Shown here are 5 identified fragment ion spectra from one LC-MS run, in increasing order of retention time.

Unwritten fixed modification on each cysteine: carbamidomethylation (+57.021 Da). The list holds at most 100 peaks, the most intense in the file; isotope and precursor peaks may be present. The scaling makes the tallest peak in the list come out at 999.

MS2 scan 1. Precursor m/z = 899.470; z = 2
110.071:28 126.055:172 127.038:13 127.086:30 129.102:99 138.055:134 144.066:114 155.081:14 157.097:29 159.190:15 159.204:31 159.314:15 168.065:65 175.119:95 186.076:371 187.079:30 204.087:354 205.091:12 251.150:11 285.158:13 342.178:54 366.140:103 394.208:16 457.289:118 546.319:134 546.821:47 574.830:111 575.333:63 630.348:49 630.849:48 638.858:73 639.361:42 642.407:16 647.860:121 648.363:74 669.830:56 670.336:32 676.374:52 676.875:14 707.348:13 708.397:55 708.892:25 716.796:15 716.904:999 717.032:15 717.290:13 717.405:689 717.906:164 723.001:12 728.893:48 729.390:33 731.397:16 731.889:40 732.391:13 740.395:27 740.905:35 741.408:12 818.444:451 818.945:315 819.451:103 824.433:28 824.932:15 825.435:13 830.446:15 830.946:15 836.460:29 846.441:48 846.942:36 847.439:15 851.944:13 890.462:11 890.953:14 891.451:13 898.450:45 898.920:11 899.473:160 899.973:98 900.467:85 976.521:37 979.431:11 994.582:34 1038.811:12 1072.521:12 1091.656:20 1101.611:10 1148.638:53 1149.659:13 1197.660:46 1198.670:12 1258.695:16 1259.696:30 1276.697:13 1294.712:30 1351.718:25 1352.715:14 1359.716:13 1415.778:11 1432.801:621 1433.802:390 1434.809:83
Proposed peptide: GVQGPPGPT[Glycan:O-HexNAc1Hex1]GKPGKR 90%
Mods: O-linked sugar of composition HexNAc1Hex1 on T9
Assigned peaks: int GP-CO = 127.086, a(2) = 129.102, HexNAc fragment oxonium = 138.055, HexNAc fragment oxonium = 144.066, int GP = 155.081, b(2) = 157.097, HexNAc-2H2O oxonium = 168.065, y(1) = 175.119, HexNAc-H2O oxonium = 186.076, HexNAc-H2O oxonium isotope = 187.079, HexNAc oxonium = 204.087, HexNAc oxonium isotope = 205.091, b(3) = 285.158, b(4) = 342.178, HexHexNAc oxonium = 366.140, y(4) = 457.289, y(11)^2 = 546.319, y(11)^2 isotope = 546.821, y(12)^2 = 574.830, y(12)^2 isotope = 575.333, y(13)-NH3^2 = 630.348, y(13)-NH3^2 isotope = 630.849, y(13)^2 = 638.858, y(13)^2 isotope = 639.361, y(6) = 642.407, Y0^2 = 716.904, Y0^2 isotope = 717.405, Y0^2 2nd isotope = 717.906, Y1^2 = 818.444, Y1^2 isotope = 818.945, Y1^2 2nd isotope = 819.451, parent^2 = 899.473, parent^2 isotope = 899.973, parent^2 2nd isotope = 900.467, b(11) = 976.521, y(10) = 994.582, y(12) = 1148.638, b(14) = 1258.695, y(13)-NH3 = 1259.696, y(13) = 1276.697, Y0 = 1432.801, Y0 isotope = 1433.802, Y0 2nd isotope = 1434.809

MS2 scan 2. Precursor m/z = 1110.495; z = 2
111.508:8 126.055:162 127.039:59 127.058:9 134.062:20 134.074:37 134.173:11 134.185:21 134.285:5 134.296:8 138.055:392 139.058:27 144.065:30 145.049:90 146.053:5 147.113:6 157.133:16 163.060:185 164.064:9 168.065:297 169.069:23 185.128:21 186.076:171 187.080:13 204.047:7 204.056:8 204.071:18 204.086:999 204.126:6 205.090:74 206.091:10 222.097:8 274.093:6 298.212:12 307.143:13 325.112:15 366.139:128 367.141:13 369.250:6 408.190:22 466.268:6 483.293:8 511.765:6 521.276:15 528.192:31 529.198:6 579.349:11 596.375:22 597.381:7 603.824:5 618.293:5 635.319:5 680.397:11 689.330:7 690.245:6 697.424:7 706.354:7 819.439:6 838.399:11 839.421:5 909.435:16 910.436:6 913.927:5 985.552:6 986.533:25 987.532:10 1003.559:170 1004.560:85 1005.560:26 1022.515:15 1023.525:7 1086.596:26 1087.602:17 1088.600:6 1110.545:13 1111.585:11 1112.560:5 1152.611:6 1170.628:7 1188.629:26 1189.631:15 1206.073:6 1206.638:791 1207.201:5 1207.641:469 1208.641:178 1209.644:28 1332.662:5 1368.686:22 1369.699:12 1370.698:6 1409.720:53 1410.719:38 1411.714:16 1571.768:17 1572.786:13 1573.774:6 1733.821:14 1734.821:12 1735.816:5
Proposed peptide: AIIAN[Glycan:HexNAc2Hex5]LTCK 90%
Mods: an N-glycan of composition HexNAc2Hex5 on N5
Assigned peaks: HexNAc fragment oxonium = 138.055, HexNAc fragment oxonium isotope = 139.058, HexNAc fragment oxonium = 144.065, a(2) = 157.133, HexNAc-2H2O oxonium = 168.065, HexNAc-2H2O oxonium isotope = 169.069, b(2) = 185.128, HexNAc-H2O oxonium = 186.076, HexNAc-H2O oxonium isotope = 187.080, HexNAc oxonium = 204.086, HexNAc oxonium isotope = 205.090, HexNAc oxonium 2nd isotope = 206.091, b(3) = 298.212, y(2) = 307.143, HexHexNAc oxonium = 366.139, HexHexNAc oxonium isotope = 367.141, y(3) = 408.190, y(4) = 521.276, Hex2HexNAc oxonium = 528.192, Hex2HexNAc oxonium isotope = 529.198, b(6)-NH3 = 579.349, b(6) = 596.375, b(6) isotope = 597.381, b(7)-NH3 = 680.397, Y0 = 1003.559, Y0 isotope = 1004.560, Y0 2nd isotope = 1005.560, Y1 = 1206.638, Y1 isotope = 1207.641, Y1 2nd isotope = 1208.641, Y1 3rd isotope = 1209.644, Y2 = 1409.720, Y2 isotope = 1410.719, Y2 2nd isotope = 1411.714, Y3 = 1571.768, Y4 = 1733.821, Y4 isotope = 1734.821, Y4 2nd isotope = 1735.816

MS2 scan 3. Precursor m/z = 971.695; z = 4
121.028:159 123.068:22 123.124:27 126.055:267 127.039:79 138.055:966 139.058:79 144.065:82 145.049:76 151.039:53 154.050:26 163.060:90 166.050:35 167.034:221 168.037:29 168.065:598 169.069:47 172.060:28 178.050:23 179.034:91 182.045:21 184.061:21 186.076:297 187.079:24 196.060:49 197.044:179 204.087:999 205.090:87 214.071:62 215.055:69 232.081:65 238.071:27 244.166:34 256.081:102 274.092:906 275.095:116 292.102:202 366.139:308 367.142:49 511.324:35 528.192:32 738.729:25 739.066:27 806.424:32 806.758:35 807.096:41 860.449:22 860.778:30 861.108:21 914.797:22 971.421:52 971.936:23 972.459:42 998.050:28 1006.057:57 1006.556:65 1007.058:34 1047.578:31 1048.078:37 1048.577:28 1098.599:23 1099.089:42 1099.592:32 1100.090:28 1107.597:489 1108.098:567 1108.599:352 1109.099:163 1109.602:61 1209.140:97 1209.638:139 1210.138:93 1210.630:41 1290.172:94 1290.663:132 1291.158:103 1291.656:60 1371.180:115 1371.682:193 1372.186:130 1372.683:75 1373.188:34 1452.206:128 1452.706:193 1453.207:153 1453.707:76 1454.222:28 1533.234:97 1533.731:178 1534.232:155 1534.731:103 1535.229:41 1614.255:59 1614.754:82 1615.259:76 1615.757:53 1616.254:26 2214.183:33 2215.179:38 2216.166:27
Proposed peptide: KLHINHNN[Glycan:HexNAc3Hex6NeuAc1]LTESVGPLPK 90%
Mods: an N-glycan of composition HexNAc3Hex6NeuAc1 on N8
Assigned peaks: HexNAc fragment oxonium = 138.055, HexNAc fragment oxonium isotope = 139.058, HexNAc fragment oxonium = 144.065, HexNAc-2H2O oxonium = 168.065, HexNAc-2H2O oxonium isotope = 169.069, HexNAc-H2O oxonium = 186.076, HexNAc-H2O oxonium isotope = 187.079, HexNAc oxonium = 204.087, HexNAc oxonium isotope = 205.090, y(2) = 244.166, NeuAc-H2O oxonium = 274.092, NeuAc-H2O oxonium isotope = 275.095, NeuAc oxonium = 292.102, HexHexNAc oxonium = 366.139, HexHexNAc oxonium isotope = 367.142, y(5) = 511.324, Hex2HexNAc oxonium = 528.192, Y1^3 = 738.729, Y1^3 isotope = 739.066, Y2^3 = 806.424, Y2^3 isotope = 806.758, Y2^3 2nd isotope = 807.096, Y3^3 = 860.449, Y3^3 isotope = 860.778, Y3^3 2nd isotope = 861.108, Y0^2 = 1006.057, Y0^2 isotope = 1006.556, Y0^2 2nd isotope = 1007.058, Y1^2 = 1107.597, Y1^2 isotope = 1108.098, Y1^2 2nd isotope = 1108.599, Y1^2 3rd isotope = 1109.099, Y2^2 = 1209.140, Y2^2 isotope = 1209.638, Y2^2 2nd isotope = 1210.138, Y2^2 3rd isotope = 1210.630, Y3^2 = 1290.172, Y3^2 isotope = 1290.663, Y3^2 2nd isotope = 1291.158, Y3^2 3rd isotope = 1291.656, Y4^2 = 1371.180, Y4^2 isotope = 1371.682, Y4^2 2nd isotope = 1372.186, Y4^2 3rd isotope = 1372.683, Y5^2 = 1452.206, Y5^2 isotope = 1452.706, Y5^2 2nd isotope = 1453.207, Y5^2 3rd isotope = 1453.707, Y1 = 2214.183, Y1 isotope = 2215.179, Y1 2nd isotope = 2216.166

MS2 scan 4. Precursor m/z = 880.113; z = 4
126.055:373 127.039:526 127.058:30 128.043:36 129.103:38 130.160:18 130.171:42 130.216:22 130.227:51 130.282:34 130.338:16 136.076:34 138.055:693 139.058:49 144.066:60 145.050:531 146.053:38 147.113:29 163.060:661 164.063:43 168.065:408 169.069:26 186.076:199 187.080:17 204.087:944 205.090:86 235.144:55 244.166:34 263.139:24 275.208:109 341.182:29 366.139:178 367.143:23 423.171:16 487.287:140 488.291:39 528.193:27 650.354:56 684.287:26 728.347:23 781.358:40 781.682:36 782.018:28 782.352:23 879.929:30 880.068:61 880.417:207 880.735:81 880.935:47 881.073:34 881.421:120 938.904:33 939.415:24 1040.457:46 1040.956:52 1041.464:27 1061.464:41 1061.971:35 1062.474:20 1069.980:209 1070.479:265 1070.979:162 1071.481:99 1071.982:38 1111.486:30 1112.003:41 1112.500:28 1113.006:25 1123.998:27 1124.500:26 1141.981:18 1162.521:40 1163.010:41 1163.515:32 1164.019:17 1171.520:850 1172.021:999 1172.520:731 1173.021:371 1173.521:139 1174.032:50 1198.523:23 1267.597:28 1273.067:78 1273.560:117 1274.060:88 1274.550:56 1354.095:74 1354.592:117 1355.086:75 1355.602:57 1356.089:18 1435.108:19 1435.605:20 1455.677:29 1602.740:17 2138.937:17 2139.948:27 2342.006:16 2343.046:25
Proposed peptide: VYCN[Glycan:HexNAc2Hex6]FTSGGETCIYPDKK 90%
Mods: an N-glycan of composition HexNAc2Hex6 on N4
Assigned peaks: y(1)-H2O = 129.103, imm. Y = 136.076, HexNAc fragment oxonium = 138.055, HexNAc fragment oxonium isotope = 139.058, HexNAc fragment oxonium = 144.066, y(1) = 147.113, HexNAc-2H2O oxonium = 168.065, HexNAc-2H2O oxonium isotope = 169.069, HexNAc-H2O oxonium = 186.076, HexNAc-H2O oxonium isotope = 187.080, HexNAc oxonium = 204.087, HexNAc oxonium isotope = 205.090, a(2) = 235.144, b(2) = 263.139, y(2) = 275.208, int PDK = 341.182, HexHexNAc oxonium = 366.139, HexHexNAc oxonium isotope = 367.143, b(3) = 423.171, y(4) = 487.287, y(4) isotope = 488.291, Hex2HexNAc oxonium = 528.193, y(5) = 650.354, b(5) = 684.287, y(13)^2 = 728.347, Y1^3 = 781.358, y(16)^2 = 938.904, Y0^2 = 1069.980, Y0^2 isotope = 1070.479, Y0^2 2nd isotope = 1070.979, Y0^2 3rd isotope = 1071.481, Y1^2 = 1171.520, Y1^2 isotope = 1172.021, Y1^2 2nd isotope = 1172.520, Y1^2 3rd isotope = 1173.021, y(11) = 1267.597, Y2^2 = 1273.067, Y2^2 isotope = 1273.560, Y2^2 2nd isotope = 1274.060, Y3^2 = 1354.095, Y3^2 isotope = 1354.592, Y3^2 2nd isotope = 1355.086, Y4^2 = 1435.108, Y4^2 isotope = 1435.605, y(13) = 1455.677, y(14) = 1602.740, Y0 = 2138.937, Y0 isotope = 2139.948, Y1 = 2342.006

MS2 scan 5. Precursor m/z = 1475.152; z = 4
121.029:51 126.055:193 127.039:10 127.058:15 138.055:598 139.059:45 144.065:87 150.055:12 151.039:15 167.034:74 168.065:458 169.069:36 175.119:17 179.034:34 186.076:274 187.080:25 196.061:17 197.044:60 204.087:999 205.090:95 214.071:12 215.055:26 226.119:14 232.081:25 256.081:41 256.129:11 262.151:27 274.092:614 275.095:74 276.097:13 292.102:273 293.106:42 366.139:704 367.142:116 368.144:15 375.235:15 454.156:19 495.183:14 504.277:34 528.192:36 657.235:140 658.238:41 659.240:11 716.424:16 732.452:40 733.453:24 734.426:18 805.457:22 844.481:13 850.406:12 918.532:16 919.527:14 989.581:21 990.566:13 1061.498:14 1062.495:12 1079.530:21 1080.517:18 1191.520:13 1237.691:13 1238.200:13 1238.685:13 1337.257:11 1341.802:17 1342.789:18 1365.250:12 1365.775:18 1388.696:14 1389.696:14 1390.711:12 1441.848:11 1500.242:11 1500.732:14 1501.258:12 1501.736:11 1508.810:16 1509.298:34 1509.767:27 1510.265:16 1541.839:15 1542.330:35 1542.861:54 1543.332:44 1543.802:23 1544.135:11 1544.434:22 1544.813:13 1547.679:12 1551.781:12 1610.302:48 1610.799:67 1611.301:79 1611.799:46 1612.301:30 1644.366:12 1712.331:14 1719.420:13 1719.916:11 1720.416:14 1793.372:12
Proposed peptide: VVHAVEVALATFNAESNGSYLQLVEISR, glycosylated (about 2880 Da of glycan, composition uncertain), taking the precursor as the M+1 isotope peak 90%
Assigned peaks: HexNAc fragment oxonium = 138.055, HexNAc fragment oxonium isotope = 139.059, HexNAc fragment oxonium = 144.065, HexNAc-2H2O oxonium = 168.065, HexNAc-2H2O oxonium isotope = 169.069, y(1) = 175.119, HexNAc-H2O oxonium = 186.076, HexNAc-H2O oxonium isotope = 187.080, HexNAc oxonium = 204.087, HexNAc oxonium isotope = 205.090, y(2) = 262.151, HexHexNAc oxonium = 366.139, HexHexNAc oxonium isotope = 367.142, HexHexNAc oxonium 2nd isotope = 368.144, y(3) = 375.235, y(4) = 504.277, Hex2HexNAc oxonium = 528.192, y(6) = 716.424, b(7) = 734.426, b(8) = 805.457, y(7) = 844.481, b(9) = 918.532, b(9) isotope = 919.527, b(10) = 989.581, Y0^2 = 1508.810, Y1^2 = 1610.302, Y1^2 isotope = 1610.799, Y1^2 2nd isotope = 1611.301, Y1^2 3rd isotope = 1611.799

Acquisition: In terms of species, the sample is from Homo sapiens. The study asks which proteins glioblastoma cells secrete under hypoxia in a PERK-dependent way. Conditioned serum-free media from LN308 cells were collected after 72 h under hypoxia or normoxia, with or without the PERK inhibitor GSK2606414, and analysed by label-free shotgun proteomics. Sample conditions: strain: LN308 glioblastoma cell line; material: conditioned medium (secretome); medium: serum-free DMEM; extract: ethanol-precipitated proteins, tryptic digest. Cleaved with trypsin. Note that the data were acquired on Q Exactive with HCD fragmentation.